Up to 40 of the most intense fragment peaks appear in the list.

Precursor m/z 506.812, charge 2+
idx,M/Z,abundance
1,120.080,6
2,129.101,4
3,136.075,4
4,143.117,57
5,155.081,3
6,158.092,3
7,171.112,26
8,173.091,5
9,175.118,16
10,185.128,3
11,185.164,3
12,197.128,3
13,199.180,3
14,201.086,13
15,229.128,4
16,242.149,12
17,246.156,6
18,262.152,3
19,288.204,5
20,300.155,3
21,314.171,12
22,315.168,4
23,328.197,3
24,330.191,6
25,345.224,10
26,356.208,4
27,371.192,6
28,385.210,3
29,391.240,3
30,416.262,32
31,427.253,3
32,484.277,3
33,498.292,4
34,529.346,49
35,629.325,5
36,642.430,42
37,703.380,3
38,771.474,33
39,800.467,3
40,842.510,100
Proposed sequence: AVAELLAVAR - 99%
Molecular formula: C45H81N13O13 | Matched intensity: 86% | Bond coverage: 8 of 9 | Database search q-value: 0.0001 | Protein: Probable iron-sulfur-binding reductase (Rv0338c, O33268) | Organism: Mycobacterium tuberculosis | Stretches of unproven order: A1-V2
Interpreted peaks: {"143.117": "a2", "158.092": "y1-NH3", "171.112": "b2", "173.091": "int. AE-CO", "175.118": "y1", "185.128": "int. LA", "201.086": "int. AE", "229.128": "y2-NH3", "242.149": "b3", "246.156": "y2", "300.155": "int. VAE", "314.171": "int. AEL", "328.197": "y3-NH3", "345.224": "y3", "371.192": "b4", "416.262": "y4", "427.253": "int. AELL", "484.277": "b5", "529.346": "y5", "642.430": "y6", "771.474": "y7", "842.510": "y8"}

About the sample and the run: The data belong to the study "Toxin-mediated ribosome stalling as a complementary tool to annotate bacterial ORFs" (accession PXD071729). Source species: Mycobacterium tuberculosis H37Rv. Peptides were generated by digestion with trypsin. Spectrometer: Orbitrap Eclipse.